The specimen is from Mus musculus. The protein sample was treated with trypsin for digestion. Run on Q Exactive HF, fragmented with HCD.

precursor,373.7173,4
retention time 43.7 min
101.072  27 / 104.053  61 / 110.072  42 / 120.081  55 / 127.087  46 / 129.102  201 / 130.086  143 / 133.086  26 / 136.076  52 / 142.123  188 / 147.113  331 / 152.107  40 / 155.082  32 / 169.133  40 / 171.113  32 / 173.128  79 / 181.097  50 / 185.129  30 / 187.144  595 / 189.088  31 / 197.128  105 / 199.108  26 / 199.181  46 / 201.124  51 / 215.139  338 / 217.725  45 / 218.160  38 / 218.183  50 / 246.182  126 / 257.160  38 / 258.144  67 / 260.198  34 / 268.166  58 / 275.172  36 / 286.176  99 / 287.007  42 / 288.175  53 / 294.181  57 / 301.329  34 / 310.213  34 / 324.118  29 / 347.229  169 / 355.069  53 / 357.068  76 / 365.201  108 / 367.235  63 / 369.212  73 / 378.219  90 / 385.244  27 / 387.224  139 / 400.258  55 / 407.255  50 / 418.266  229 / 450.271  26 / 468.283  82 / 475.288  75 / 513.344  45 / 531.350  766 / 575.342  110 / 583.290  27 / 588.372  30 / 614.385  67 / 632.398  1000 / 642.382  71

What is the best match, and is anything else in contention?
1. LRHPAPTMLSIQK [very strong]

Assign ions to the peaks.
147.11 is y1, 275.17 is y2, 475.29 is y4, 588.37 is y5, 407.26 is b3, 575.34 is b5, 288.18 is b5^2+, 387.22 is b7^2+, 129.10 is y1-18, 130.09 is y1-17, 257.16 is y2-18, 258.14 is y2-17, 286.18 is y5-17^2+, 127.09 is b2-17^2+, 378.22 is b7-18^2+, 369.21 is prec-18^4+, 101.07 is imm(Q), 104.05 is imm(M), 110.07 is imm(H)

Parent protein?
Transcription elongation regulator 1 (Tcerg1, Q8CGF7), residues 589 to 601.

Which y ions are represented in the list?
y1, y2, y4 and y5.

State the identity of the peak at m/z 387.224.
The peak at m/z 387.224 belongs to b7^2+, i.e. the first 7 residues (LRHPAPT), charge 2+.